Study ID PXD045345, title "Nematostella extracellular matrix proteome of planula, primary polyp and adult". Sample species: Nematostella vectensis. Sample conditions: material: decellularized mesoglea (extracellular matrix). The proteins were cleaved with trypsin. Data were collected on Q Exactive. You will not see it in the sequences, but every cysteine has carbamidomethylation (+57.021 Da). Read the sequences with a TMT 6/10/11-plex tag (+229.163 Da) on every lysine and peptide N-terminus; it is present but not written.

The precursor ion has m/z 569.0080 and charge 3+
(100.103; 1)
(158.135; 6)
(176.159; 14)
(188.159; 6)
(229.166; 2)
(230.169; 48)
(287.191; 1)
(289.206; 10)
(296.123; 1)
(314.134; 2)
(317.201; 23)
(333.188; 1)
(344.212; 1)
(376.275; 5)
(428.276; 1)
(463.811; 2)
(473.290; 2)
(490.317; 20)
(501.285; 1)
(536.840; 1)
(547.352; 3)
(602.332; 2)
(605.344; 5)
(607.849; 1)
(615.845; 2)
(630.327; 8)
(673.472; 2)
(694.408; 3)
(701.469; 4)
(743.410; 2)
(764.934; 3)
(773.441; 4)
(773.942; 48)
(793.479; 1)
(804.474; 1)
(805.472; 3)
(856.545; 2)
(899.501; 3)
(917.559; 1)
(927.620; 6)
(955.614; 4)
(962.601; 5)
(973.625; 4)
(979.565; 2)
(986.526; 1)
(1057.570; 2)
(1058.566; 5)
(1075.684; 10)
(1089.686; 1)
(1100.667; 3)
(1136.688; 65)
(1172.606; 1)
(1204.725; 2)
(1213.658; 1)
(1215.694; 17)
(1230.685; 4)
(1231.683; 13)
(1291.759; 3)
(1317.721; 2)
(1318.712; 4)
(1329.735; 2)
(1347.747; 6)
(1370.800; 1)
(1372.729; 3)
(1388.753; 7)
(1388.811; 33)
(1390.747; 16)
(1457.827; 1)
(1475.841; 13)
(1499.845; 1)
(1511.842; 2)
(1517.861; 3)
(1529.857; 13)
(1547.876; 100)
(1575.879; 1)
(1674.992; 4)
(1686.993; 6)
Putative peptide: SPSEIKDNK
Est. probability: 0.99
Modifications: only the fixed ones; Formula: C66[13C]12H132N15[15N]3O23; Calculated mass: 1704.0026 Da; Intensity explained: 34%; Backbone bonds with an ion: 8 of 8; Protein match: Calponin-homology (CH) domain-containing protein (NEMVEDRAFT_v1g239614, A7RNL3); Position in protein: 1145-1153; Observed mass: 1704.002 Da; Order not fixed by the main ion series: none
Fragment assignments:
230.17  whole tag
289.21  a1
296.12  PSE-H2O internal
314.13  PSE internal
317.20  b1
376.28  y1
473.29  a3
490.32  y2
501.29  b3
602.33  a4
605.34  y3
630.33  b4
743.41  b5
899.50  PSEIKD internal
962.60  y4
1075.68  y5
1100.67  b6
1204.73  y6
1215.69  b7
1291.76  y7
1329.74  b8
1370.80  y8-H2O
1388.81  y8